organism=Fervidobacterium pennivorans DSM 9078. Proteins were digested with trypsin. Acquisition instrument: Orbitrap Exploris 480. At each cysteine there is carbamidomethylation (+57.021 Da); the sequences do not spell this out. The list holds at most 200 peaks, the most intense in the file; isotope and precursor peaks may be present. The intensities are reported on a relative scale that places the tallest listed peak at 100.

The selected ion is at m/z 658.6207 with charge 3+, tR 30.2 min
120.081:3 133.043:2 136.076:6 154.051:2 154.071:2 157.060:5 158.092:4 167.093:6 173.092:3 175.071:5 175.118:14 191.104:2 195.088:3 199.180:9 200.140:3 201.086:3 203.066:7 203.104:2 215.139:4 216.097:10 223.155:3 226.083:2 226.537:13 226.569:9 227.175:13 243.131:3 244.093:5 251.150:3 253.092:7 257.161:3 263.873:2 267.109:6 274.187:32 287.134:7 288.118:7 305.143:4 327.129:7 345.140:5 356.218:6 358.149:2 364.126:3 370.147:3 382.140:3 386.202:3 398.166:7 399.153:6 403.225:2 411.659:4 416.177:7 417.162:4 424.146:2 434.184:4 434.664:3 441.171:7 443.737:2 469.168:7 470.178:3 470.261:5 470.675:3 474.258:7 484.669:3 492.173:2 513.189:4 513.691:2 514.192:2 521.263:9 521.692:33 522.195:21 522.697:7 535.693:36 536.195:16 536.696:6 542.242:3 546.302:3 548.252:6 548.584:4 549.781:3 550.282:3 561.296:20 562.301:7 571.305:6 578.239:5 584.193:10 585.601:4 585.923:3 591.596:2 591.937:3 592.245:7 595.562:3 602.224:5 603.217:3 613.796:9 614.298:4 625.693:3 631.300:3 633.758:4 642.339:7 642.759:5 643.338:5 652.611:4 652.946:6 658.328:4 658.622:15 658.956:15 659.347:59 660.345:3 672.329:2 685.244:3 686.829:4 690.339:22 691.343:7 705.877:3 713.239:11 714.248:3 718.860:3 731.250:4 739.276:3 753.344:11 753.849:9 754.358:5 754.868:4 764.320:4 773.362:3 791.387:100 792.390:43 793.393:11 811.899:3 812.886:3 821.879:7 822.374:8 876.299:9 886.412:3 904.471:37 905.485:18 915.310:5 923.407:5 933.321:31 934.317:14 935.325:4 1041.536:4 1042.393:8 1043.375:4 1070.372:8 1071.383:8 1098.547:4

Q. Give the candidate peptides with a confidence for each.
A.
#1 SDEHDEYGHITESAEVR [99%]

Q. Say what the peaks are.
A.
mz,ion
175.12,y1
274.19,y2
403.23,y3
474.26,y4
561.30,y5
690.34,y6
791.39,y7
904.47,y8
1041.54,y9
521.26,y9 2+
1098.55,y10
549.78,y10 2+
753.34,y13 2+
821.88,y14 2+
548.25,y14 3+
203.07,b2
469.17,b4
584.19,b5
713.24,b6
876.30,b7
933.32,b8
1070.37,b9
535.69,b9 2+
642.76,b11 2+
158.09,y1-NH3
257.16,y2-NH3
386.20,y3-NH3
672.33,y6-H2O
443.74,y8-H2O 2+
686.83,y12-H2O 2+
226.08,b4-H2O 2+
915.31,b8-H2O
633.76,b11-H2O 2+
175.07,a2
441.17,a4
685.24,a6
652.61,precursor-H2O 3+
652.95,precursor-NH3 3+
658.62,precursor 3+
167.09,int GH-CO
173.09,int AE-CO
195.09,int GH
201.09,int AE
215.14,int IT
223.16,int HI-CO
251.15,int HI
253.09,int HD
267.11,int EH
288.12,int ESA
358.15,int YGH
417.16,int ESAE
136.08,Imm-Y
536.20,b9 2+ isotope
536.70,b9 2+ 2nd isotope
548.58,y14 3+ isotope
550.28,y10 2+ isotope
562.30,y5 isotope
658.96,precursor 3+ isotope
691.34,y6 isotope
714.25,b6 isotope
753.85,y13 2+ isotope
754.36,y13 2+ 2nd isotope
792.39,y7 isotope
793.39,y7 2nd isotope
822.37,y14 2+ isotope
934.32,b8 isotope
935.33,b8 2nd isotope
1071.38,b9 isotope